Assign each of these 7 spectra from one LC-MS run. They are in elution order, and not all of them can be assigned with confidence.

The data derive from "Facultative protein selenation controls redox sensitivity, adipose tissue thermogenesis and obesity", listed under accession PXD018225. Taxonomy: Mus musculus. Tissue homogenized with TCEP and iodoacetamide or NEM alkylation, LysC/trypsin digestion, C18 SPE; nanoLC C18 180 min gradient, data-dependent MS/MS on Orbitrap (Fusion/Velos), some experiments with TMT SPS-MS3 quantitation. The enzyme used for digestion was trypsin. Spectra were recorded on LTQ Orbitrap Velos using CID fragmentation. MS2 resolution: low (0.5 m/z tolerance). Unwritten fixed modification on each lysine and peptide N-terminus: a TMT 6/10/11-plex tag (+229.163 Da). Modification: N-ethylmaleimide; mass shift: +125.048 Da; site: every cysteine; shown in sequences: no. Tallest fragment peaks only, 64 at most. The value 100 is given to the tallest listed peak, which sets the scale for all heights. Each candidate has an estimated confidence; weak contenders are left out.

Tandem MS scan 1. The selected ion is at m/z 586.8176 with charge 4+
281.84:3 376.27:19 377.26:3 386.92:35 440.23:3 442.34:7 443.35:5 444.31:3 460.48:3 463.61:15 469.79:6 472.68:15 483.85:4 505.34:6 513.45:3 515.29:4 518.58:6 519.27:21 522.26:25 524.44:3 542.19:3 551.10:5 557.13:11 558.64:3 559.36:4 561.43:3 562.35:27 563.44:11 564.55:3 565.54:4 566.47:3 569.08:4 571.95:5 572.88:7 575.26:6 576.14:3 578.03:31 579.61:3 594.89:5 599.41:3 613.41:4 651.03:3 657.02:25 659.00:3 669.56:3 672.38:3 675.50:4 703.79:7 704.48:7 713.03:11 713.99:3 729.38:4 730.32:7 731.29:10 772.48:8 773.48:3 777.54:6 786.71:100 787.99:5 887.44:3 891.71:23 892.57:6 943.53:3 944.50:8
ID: ETDRGVSAEYSFPLWK picked at isotope +1, probability 0.99
Calculated mass: 2342.2312 Da | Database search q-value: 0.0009
Ion assignments:
| m/z | ion |
|---|---|
| 786.71 | b12++ |
| 386.92 | y4++ |
| 562.35 | y2 |
| 891.71 | b14++ |
| 376.27 | y1 |
| 563.44 | y2 isotope |
| 713.03 | b11++ |
| 557.13 | b3-H2O |
| 731.29 | b4 |
| 772.48 | y4 |
| 575.26 | b3 |
| 675.50 | y3 |
| 887.44 | b6 |
| 377.26 | y1 isotope |
| 773.48 | y4 isotope |
| 576.14 | b3 isotope |

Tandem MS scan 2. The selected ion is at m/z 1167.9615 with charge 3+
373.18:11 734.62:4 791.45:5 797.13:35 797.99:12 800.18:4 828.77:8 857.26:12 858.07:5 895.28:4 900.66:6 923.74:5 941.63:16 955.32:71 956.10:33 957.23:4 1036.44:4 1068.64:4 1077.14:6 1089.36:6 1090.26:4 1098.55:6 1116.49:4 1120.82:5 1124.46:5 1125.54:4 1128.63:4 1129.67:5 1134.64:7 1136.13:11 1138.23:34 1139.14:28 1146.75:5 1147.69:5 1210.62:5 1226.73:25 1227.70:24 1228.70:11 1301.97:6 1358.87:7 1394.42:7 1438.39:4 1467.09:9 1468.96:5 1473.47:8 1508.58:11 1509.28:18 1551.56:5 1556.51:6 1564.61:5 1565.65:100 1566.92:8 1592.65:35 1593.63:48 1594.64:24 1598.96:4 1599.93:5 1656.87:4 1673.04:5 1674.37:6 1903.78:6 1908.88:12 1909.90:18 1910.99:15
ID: KLISPASAPGSMGGPVPGNN[Deamidated]SSSSFSAAIPTR, probability 0.45 / KLISPASAPGSMGGPVPGN[Deamidated]NSSSSFSAAIPTR, probability 0.25 / KLISPASAPGSMGGPVPGNNSSSSFSAAIPTR picked at isotope +1, probability 0.10
Ion assignments (top candidate):
| m/z | ion |
|---|---|
| 1565.65 | b29++ |
| 955.32 | b16++ |
| 1593.63 | y16 |
| 797.13 | y16++ |
| 1138.23 | y24++ or b20-NH3++ |
| 1226.73 | b8 |
| 1227.70 | b8 isotope |
| 1594.64 | y16 isotope |
| 857.26 | b14++ |
| 1908.88 | b16 |
| 1508.58 | b28++ |
| 373.18 | y3 |
| 828.77 | b13++ |
| 1473.47 | b27++ |
| 1394.42 | b25++ |
| 1903.78 | y20 |
| 1089.36 | b19++ |
| 900.66 | b4 |
| 1146.75 | b20++ |
| 923.74 | y19++ |
| 1210.62 | y12 |
| 1599.93 | b12 isotope |
| 734.62 | b11++ |
| 1598.96 | b12 |
| 1036.44 | y10 |
| 800.18 | b12++ |
| 895.28 | y18++ |
| 1068.64 | b6 |

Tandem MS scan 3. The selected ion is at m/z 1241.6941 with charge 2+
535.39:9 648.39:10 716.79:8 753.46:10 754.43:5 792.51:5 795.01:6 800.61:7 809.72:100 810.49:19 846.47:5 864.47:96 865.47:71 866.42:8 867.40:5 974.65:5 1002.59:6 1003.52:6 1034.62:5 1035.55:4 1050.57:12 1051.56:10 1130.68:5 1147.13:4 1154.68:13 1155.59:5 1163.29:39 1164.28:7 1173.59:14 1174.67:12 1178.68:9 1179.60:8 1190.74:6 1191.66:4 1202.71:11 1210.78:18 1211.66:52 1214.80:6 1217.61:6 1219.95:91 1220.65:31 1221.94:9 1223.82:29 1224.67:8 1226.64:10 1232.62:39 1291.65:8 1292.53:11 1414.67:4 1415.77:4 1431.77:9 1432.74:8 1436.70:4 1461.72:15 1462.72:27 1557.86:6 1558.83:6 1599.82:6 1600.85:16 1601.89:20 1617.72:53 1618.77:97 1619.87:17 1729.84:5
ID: ASFITDGEQLPSPRPAPLLSR picked at isotope +1, probability 0.45 / ASFITDGEQ[Deamidated]LPSPRPAPLLSR, probability 0.40
Ion assignments (top candidate):
| m/z | ion |
|---|---|
| 809.72 | y15++ |
| 864.47 | b6 |
| 1617.72 | y15 |
| 1600.85 | y15-NH3 |
| 1173.59 | y11-NH3 |
| 1050.57 | b8 |
| 1174.67 | y11-NH3 isotope |
| 648.39 | b4 |
| 1051.56 | b8 isotope |
| 753.46 | y7 |
| 1178.68 | b9 |
| 1431.77 | y13 |
| 535.39 | b3 |
| 1179.60 | b9 isotope |
| 1432.74 | y13 isotope |
| 1291.65 | b10 |
| 716.79 | y13++ |
| 800.61 | y15-H2O++ |
| 1599.82 | y15-H2O |
| 1190.74 | y11 |
| 846.47 | b6-H2O |
| 754.43 | y7 isotope |
| 1191.66 | y11 isotope |
| 1414.67 | y13-NH3 |
| 1415.77 | y13-NH3 isotope |

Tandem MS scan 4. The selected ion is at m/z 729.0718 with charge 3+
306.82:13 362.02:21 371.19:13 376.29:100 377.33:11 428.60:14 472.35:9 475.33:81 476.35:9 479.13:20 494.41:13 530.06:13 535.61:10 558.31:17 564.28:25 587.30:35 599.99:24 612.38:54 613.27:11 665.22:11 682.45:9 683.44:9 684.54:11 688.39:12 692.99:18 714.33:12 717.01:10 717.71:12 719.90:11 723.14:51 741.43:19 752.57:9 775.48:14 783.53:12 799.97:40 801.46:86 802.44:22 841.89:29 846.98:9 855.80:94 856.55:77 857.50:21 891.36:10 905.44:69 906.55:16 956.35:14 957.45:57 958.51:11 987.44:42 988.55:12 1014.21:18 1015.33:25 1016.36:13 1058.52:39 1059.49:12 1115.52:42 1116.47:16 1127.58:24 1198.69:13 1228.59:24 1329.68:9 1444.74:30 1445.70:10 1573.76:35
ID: LEDTLWAGLTDQ[Deamidated]HVK, probability 0.99
Calculated mass: 2184.1832 Da | Precursor mass error: +4.7 ppm | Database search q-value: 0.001
Ion assignments:
| m/z | ion |
|---|---|
| 376.29 | y1 |
| 855.80 | b13++ |
| 801.46 | b5 |
| 475.33 | y2 |
| 905.44 | b14++ |
| 957.45 | y6 |
| 612.38 | y3 |
| 1115.52 | b8 |
| 987.44 | b6 |
| 799.97 | y12++ |
| 1058.52 | b7 |
| 587.30 | b3 |
| 1573.76 | b12 |
| 1444.74 | b11 |
| 564.28 | y8++ |
| 1228.59 | b9 |
| 1127.58 | y8 |
| 599.99 | y9++ |
| 802.44 | b5 isotope |
| 741.43 | y4 |
| 692.99 | y10++ |
| 558.31 | b8++ |
| 1116.47 | b8 isotope |
| 1198.69 | y9 |
| 530.06 | b7++ |
| 306.82 | y3++ |
| 1059.49 | b7 isotope |
| 688.39 | b4 |
| 988.55 | b6 isotope |
| 613.27 | y3 isotope |
| 958.51 | y6 isotope |
| 665.22 | b10++ |
| 377.33 | y1 isotope |
| 1445.70 | b11 isotope |
| 472.35 | b2 |
| 476.35 | y2 isotope |
| 846.98 | b13-H2O++ |
| 1329.68 | b10 |

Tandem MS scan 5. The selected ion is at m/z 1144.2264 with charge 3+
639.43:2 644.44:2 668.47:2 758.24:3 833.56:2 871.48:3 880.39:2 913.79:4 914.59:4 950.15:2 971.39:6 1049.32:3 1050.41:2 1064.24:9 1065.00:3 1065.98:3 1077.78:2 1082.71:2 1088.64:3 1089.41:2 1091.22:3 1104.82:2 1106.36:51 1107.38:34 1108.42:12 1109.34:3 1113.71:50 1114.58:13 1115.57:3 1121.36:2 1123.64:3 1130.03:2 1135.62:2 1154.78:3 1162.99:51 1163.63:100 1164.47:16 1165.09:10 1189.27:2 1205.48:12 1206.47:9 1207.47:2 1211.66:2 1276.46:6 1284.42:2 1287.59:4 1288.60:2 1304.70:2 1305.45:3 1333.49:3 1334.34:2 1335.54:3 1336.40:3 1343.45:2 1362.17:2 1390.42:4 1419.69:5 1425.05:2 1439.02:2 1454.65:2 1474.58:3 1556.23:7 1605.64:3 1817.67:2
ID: T[Formyl]CDIKDPSQNINWVVPEGGGGPAYNGM, probability 0.75 / TCDIKDPS[Formyl]QNINWVVPEGGGGPAYNGM, probability 0.10
Ion assignments (top candidate):
| m/z | ion |
|---|---|
| 1106.36 | y12 |
| 1162.99 | b15++ |
| 1113.71 | b14++ |
| 1107.38 | y12 isotope |
| 1205.48 | y13 |
| 1064.24 | b13++ |
| 1206.47 | y13 isotope |
| 1287.59 | b6 |
| 1390.42 | b21++ |
| 1288.60 | b6 isotope |
| 880.39 | y10 |
| 1211.66 | b16++ |

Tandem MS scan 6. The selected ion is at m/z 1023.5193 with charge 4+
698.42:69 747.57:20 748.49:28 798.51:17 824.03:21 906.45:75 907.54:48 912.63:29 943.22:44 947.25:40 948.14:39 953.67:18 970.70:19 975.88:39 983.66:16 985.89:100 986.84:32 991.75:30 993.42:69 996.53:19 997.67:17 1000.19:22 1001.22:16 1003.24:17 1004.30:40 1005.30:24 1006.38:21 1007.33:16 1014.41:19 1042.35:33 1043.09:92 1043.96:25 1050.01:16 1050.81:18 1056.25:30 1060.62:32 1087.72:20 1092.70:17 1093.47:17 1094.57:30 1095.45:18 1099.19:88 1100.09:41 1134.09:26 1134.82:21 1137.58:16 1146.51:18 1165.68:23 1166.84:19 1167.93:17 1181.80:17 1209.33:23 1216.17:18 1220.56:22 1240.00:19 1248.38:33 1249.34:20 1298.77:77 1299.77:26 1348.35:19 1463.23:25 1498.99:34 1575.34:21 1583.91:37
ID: NHIHSCFSDVTCFLLPHPGLQVATSPNFDGK picked at isotope +1, probability 0.99
Calculated mass: 4089.0283 Da | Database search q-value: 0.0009
Ion assignments:
| m/z | ion |
|---|---|
| 985.89 | b13++ |
| 1099.19 | b15++ |
| 1298.77 | y21++ |
| 906.45 | y6 |
| 698.42 | b9++ |
| 993.42 | y7 |
| 907.54 | y6 isotope |
| 947.25 | y16++ |
| 1004.30 | y17++ |
| 975.88 | b22+++ |
| 1583.91 | b25-H2O++ |
| 1498.99 | b23++ |
| 1042.35 | b14++ |
| 1248.38 | y20++ |
| 1060.62 | y18++ |
| 1094.57 | y8 |
| 912.63 | b12++ |
| 1134.09 | y19++ |
| 1463.23 | b22++ |
| 1165.68 | y9 |
| 1166.84 | y9 isotope |
| 1348.35 | y22++ |
| 1095.45 | y8 isotope |
| 1216.17 | b17++ |
| 1181.80 | b28+++ |
| 798.51 | b11++ |

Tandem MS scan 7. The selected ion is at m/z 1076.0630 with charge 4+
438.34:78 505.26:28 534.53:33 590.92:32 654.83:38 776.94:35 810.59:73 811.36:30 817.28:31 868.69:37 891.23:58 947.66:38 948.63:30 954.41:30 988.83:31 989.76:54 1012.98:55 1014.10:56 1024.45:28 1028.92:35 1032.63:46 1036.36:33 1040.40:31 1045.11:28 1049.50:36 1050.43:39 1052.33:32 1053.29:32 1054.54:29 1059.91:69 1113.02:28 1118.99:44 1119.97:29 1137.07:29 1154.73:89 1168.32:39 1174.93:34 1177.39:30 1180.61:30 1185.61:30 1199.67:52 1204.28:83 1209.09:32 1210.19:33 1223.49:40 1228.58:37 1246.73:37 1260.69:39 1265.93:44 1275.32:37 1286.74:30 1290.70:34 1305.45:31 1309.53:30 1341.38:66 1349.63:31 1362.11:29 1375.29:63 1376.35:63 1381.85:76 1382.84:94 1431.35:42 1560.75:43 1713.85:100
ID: DVMQNHLLQMLCLVAMEKPATTGSDDVRDEK picked at isotope +1, probability 0.99
Calculated mass: 4299.1980 Da | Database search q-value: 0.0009
Ion assignments:
| m/z | ion |
|---|---|
| 1713.85 | b26++ |
| 1154.73 | y17++ |
| 1204.28 | y18++ |
| 810.59 | y13++ |
| 1341.38 | b18++ |
| 891.23 | b12++ |
| 1032.63 | b15++ |
| 1118.99 | y16++ |
| 1560.75 | y23++ |
| 1431.35 | y21++ |
| 1260.69 | y19++ |
| 654.83 | b9++ |
| 947.66 | b13++ |
| 776.94 | b11++ |
| 534.53 | b7++ |
| 590.92 | b8++ |
| 817.28 | b5 |
| 1180.61 | b8 |
| 954.41 | b6 |
| 1286.74 | y29+++ |
| 505.26 | y2 |